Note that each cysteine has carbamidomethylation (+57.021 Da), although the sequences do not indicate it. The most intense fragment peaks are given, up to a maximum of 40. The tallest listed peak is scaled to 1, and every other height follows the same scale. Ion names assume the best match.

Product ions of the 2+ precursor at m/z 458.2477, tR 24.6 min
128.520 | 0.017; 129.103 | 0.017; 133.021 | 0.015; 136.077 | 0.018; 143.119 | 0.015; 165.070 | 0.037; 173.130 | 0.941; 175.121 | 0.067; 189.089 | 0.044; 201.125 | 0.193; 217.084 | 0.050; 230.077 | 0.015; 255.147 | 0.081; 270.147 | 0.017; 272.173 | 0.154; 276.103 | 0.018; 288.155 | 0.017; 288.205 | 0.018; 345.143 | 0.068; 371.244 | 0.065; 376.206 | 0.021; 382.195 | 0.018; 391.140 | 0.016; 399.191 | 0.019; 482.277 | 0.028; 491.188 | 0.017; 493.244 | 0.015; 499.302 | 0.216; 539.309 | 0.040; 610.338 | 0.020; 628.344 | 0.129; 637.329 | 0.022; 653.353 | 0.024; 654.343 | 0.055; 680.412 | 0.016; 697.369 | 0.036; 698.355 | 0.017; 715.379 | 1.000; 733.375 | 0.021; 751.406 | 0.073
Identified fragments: 175.121 [y1] | 272.173 [y2] | 371.244 [y3] | 499.302 [y4] | 628.344 [y5] | 715.379 [y6] | 201.125 [b2] | 288.155 [b3] | 255.147 [y2-NH3] | 482.277 [y4-NH3] | 610.338 [y5-H2O] | 697.369 [y6-H2O] | 698.355 [y6-NH3] | 270.147 [b3-H2O] | 399.191 [b4-H2O] | 173.130 [a2] | 189.089 [internal SE-CO] | 217.084 [internal SE] | 345.143 [internal SEQ]
Interpretation: SLSEQVPR
Confidence: almost certain, 99%
Explained intensity: 86%
Cleavages seen: 6 of 7
Protein match: Talin-1 isoform X1 (LOC113499982, A0A7E5W6Y1)
Protein positions: 977-984
Protein's organism: Trichoplusia ni
Neutral mass: 914.481 Da
Stretches of unproven order: S1-L2

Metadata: Derived from Trichoplusia ni. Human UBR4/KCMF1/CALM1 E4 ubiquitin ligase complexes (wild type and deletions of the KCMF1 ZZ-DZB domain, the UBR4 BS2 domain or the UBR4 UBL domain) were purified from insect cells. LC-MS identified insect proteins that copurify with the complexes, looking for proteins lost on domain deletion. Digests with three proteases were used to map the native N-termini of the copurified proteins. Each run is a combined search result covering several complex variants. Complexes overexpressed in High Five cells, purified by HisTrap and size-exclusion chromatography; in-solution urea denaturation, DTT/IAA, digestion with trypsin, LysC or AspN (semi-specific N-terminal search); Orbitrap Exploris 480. Sample conditions: strain: High Five cells; material: purified recombinant human UBR4/KCMF1/CALM1 complex with copurified insect proteins; extract: HisTrap affinity and size-exclusion purification. Enzyme used for proteolysis: trypsin. Fragmentation was carried out by HCD, with Orbitrap Exploris 480 as the instrument.